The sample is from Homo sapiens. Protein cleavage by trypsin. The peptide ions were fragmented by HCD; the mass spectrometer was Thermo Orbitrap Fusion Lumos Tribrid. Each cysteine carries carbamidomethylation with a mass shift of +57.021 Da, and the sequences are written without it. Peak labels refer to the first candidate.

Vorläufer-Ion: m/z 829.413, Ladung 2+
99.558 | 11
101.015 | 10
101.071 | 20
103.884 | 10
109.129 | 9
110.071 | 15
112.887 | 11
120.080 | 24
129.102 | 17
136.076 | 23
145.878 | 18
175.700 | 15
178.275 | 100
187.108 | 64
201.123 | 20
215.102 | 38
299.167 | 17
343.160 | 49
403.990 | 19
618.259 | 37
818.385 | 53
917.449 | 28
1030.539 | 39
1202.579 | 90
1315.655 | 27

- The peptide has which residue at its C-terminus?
  Residue: proline (P).

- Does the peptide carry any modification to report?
  No, nothing to report.

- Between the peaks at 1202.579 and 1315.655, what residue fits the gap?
  Gap: 113.076 | Match: leucine or isoleucine (L/I) | Residue mass: 113.084

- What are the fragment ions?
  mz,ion
101.07,Imm-Q
187.11,a2+
201.12,int VT
215.10,b2+
343.16,b3+
618.26,y5+
818.39,y7+
917.45,y8+
1030.54,y9+
1202.58,y11+
1315.66,y12+

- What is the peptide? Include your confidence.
  * DVQIGDIVTVGECRP	99%

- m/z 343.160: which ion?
  m/z 343.160 is labelled b3+, which refers to the first 3 residues (DVQ), charge 1+.